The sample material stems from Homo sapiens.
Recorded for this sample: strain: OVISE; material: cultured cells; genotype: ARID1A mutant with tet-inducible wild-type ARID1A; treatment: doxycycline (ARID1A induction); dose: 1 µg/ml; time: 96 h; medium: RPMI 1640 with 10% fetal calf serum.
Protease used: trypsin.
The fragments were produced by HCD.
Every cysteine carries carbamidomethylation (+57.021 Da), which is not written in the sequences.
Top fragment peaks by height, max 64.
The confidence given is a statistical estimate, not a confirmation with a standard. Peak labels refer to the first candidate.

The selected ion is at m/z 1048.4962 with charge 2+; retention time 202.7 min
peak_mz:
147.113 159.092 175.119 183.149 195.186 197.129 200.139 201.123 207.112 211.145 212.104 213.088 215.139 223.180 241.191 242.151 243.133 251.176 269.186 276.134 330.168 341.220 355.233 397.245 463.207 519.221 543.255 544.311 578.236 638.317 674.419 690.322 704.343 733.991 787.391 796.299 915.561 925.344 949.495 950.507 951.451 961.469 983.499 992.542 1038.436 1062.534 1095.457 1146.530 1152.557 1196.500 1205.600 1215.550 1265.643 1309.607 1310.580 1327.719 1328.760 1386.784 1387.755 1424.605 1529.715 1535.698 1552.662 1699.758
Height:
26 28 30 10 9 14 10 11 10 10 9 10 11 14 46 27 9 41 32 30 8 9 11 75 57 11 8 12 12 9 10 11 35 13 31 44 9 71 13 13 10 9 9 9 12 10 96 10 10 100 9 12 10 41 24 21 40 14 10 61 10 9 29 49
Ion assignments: 175.12 (y1), 463.21 (y3), 578.24 (y4), 796.30 (y6), 925.34 (y7), 1038.44 (y8), 1095.46 (y9), 1196.50 (y10), 1309.61 (y11), 1424.61 (y12), 1552.66 (y13), 1699.76 (y14), 269.19 (b2), 397.25 (b3), 544.31 (b4), 787.39 (b6), 251.18 (b2-H2O), 241.19 (a2), 197.13 (LT-H2O internal), 215.14 (LT internal), 242.15 (LQ internal), 243.13 (IE internal), 276.13 (QF internal), 330.17 (DLT internal), 519.22 (QFQD internal)
Top hit: [+42.0106]-LLQFQDLTGIESMDQCR
Chance of being right: 99%
Modified residues: acetylation on the N-terminus
Theoretical neutral mass: 2094.9714 Da
Intensity explained: 65%
Taxon: Homo sapiens
Measured neutral mass: 2094.978 Da
Residues the ladder does not order: L1-L2, S12-M13, Q15-C16